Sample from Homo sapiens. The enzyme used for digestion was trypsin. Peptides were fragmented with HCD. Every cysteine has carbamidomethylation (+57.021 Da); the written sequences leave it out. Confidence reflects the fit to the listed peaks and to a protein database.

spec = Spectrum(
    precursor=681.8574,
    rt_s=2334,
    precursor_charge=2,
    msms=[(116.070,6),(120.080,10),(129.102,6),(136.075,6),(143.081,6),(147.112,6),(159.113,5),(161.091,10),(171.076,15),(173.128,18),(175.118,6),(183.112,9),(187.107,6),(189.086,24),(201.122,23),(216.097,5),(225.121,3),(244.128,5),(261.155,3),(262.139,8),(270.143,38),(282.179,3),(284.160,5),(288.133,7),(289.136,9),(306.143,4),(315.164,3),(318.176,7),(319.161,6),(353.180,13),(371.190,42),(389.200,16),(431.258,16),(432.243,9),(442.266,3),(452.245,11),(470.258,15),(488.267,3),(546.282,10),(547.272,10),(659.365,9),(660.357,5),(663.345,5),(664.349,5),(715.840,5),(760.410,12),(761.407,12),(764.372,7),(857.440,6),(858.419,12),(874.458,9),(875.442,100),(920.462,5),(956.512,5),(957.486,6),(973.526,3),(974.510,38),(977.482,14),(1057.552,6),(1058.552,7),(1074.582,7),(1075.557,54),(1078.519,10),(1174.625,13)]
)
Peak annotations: 147.112 y1+ +K; 262.139 y2+ +N(deam); 319.161 y3+ +G; 432.243 y4+ +L; 547.272 y5+ +D; 660.357 y6+ +I; 761.407 y7+ +T; 875.442 y8+ +N; 974.510 y9+ +V; 1075.557 y10+ +T; 1174.625 y11+ +V; 189.086 b2+ +ST; 389.200 b4+ +VT; 488.267 b5+ +V; 129.102 y1-H2O+; 244.128 y2-H2O+; 857.440 y8-H2O+; 858.419 y8-NH3+; 957.486 y9-NH3+; 1057.552 y10-H2O+; 171.076 b2-H2O+; 270.143 b3-H2O+; 371.190 b4-H2O+; 470.258 b5-H2O+; 161.091 a2+; 173.128 internal TV-CO; 183.112 internal TV-H2O; 201.122 internal TV; 216.097 internal NT; 315.164 internal TVN; 1058.552 y10-H2O+ isotope
What it could be:
1) STVTVNTIDLGN(deam)K	60%
2) STVTVN(deam)TIDLGNK	40%
Taxon: Homo sapiens